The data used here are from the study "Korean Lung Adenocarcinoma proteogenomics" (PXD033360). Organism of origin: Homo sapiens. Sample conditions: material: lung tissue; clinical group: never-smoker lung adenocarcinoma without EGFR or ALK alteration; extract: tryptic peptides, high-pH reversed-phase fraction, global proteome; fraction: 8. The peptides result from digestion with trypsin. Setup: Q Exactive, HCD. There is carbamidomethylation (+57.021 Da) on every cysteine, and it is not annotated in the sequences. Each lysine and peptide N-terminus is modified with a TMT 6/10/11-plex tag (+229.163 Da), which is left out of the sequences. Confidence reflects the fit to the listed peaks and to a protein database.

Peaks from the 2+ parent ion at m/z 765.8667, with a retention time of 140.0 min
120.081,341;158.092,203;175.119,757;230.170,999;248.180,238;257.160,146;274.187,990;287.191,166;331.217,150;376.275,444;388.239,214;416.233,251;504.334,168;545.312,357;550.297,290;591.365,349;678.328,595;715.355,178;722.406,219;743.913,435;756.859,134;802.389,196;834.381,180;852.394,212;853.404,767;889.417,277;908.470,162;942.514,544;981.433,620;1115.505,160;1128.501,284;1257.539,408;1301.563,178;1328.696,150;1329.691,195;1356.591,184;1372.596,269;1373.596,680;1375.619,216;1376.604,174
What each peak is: 175.119 y1 +R, 274.187 y2 +V, 550.297 y4 +FE, 853.404 y7 +SSE, 1115.505 y9 +FD, 287.191 b1 +G, 416.233 b2 +E, 678.328 b4 +FD, 852.394 b6 +SS, 981.433 b7 +E, 1128.501 b8 +F, 1257.539 b9 +E, 158.092 y1-NH3, 257.160 y2-NH3, 834.381 b6-H2O, 388.239 a2, 756.859 precursor-H2O(2+), 120.081 imm F, 230.170 intact tag
Shortlist:
#1 GEFDSSEFEVR, probability 99%
PTMs: only the fixed ones | Molecular formula: C64[13C]4H100N15[15N]O24 | Monoisotopic mass: 1529.7201 Da | Matched intensity: 57% | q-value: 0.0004 | Taxon: Homo sapiens | Stretches of unproven order: F3-D4